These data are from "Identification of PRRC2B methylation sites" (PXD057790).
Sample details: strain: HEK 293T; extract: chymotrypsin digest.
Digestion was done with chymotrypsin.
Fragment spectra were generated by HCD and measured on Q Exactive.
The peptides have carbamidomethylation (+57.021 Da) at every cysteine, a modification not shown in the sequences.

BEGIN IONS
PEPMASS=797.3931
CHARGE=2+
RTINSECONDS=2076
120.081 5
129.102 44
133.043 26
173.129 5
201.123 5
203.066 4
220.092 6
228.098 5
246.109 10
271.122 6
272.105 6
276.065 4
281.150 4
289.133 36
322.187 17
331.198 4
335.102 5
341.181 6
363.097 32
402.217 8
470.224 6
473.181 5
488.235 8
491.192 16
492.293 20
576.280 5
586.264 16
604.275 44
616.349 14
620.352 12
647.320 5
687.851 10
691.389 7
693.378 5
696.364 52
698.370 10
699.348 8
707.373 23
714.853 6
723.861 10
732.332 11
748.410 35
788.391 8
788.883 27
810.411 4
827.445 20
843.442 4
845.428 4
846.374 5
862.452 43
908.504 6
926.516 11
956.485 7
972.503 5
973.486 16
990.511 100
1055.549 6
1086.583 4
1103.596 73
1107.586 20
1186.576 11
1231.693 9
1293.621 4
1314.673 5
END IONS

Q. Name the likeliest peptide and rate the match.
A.
* SDCKIQNGAQGIRF | almost certain, 99%

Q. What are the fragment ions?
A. 120.081: F immonium, 133.043: C(cam) immonium, 203.066: b2, 276.065: internal DC, 289.133: internal CK, 322.187: y2, 335.102: a3, 363.097: b3, 402.217: internal CKI, 473.181: b4-18, 491.192: b4, 492.293: y4, 576.280: a5, 586.264: b5-18, 604.275: b5, 616.349: y11(2+), 620.352: y5, 687.851: y12-17(2+), 691.389: y6, 696.364: y12(2+), 714.853: b13(2+), 732.332: b6, 748.410: y7, 788.391: prec-18(2+), 788.883: prec-17(2+), 845.428: y8-17, 846.374: b7, 862.452: y8, 973.486: y9-17, 990.511: y9, 1103.596: y10, 1231.693: y11

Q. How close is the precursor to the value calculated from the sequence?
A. Theoretical m/z 797.3937; mass error -0.8 ppm.

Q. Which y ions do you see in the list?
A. y2, y4, y5, y6, y7, y8, y9, y10, y11 and y12.

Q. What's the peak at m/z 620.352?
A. The ion at m/z 620.352 is y5, corresponding to the last 5 residues (QGIRF), charge 1+.